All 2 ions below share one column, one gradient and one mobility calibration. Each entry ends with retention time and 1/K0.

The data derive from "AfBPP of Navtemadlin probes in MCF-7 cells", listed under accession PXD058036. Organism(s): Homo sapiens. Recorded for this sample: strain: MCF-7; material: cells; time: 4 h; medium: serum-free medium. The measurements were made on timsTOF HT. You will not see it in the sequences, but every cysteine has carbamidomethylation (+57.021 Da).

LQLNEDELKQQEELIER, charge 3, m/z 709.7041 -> 1/K0 0.885, RT 20.5 min
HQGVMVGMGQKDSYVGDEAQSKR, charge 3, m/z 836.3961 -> 1/K0 1.060, RT 6.8 min